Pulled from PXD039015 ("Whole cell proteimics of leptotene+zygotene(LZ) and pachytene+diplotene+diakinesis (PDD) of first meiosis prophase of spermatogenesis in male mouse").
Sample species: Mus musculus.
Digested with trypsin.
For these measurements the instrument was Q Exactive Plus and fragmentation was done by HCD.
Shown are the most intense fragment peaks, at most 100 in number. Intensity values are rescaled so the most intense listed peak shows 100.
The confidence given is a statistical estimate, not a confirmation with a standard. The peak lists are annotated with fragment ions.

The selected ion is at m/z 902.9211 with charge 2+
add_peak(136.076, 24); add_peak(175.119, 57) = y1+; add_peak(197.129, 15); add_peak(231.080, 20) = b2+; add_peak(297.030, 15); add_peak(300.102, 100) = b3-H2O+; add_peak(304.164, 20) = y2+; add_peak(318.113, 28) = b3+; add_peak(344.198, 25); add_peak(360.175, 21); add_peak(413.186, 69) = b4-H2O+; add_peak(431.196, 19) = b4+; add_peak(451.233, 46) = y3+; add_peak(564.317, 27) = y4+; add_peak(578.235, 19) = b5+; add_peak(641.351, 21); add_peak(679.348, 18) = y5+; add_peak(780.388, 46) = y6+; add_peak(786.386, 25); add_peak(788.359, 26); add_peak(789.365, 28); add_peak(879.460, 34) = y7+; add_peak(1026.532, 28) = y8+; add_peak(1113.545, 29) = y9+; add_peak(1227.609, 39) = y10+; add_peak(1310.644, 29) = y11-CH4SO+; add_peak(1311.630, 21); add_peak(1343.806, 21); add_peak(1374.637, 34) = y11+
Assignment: (fo)-AMSIM(ox)NSFVTDIFER, fairly confident, 90%
Chemical formula: C78H121N19O26S2
Theoretical neutral mass: 1803.8172 Da
Cleavages seen: 13 of 14
From protein: Histone H2B type 1-A (H2bc1, P70696)
Location: 60-74
Protein's organism: Mus musculus
Order not fixed by the main ion series: A1-M2